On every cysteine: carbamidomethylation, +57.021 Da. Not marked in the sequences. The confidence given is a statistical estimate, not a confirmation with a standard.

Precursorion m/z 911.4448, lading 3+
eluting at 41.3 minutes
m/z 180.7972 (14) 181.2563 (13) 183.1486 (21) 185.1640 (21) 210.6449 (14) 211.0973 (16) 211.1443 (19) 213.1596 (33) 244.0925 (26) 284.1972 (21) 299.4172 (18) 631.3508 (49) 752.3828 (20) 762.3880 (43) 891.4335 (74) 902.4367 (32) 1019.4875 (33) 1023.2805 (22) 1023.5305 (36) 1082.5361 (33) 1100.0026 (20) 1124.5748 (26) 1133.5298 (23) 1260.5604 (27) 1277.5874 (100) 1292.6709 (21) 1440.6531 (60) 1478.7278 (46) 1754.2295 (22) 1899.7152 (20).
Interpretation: SKTSSYLDLSPLYGSNQEMQNTIR
Certainty: fairly confident
Molecular formula: C116H186N32O42S
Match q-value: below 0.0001
Taxon: Chaetomium thermophilum
Precursor neutral mass: 2731.313 Da
Residues whose order the peaks leave open: S1-S10, P11-L12, G14-S15, Q20-R24
Peak assignments:
y5: 631.3508
y6 +M: 762.3880
y7 +E: 891.4335
y8 +Q: 1019.4875
y9 +N: 1133.5298
y11 +GS: 1277.5874
y12 +Y: 1440.6531
b10: 1082.5361
b12 +PL: 1292.6709
y11-NH3: 1260.5604
int(PL-CO): 183.1486
int(PL): 211.1443
Probably co-isolated: QGASPEQTSALEESLFK [z=2] - y6 752.3828, y9 1023.5305, y10 1124.5748, y13 1478.7278

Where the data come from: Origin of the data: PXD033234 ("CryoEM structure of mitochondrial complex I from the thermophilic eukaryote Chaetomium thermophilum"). Organism of origin: Thermochaetoides thermophila. Conditions of this sample: material: purified mitochondrial complex I. The digestion used trypsin. Recorded with HCD fragmentation (instrument: Orbitrap Fusion Lumos).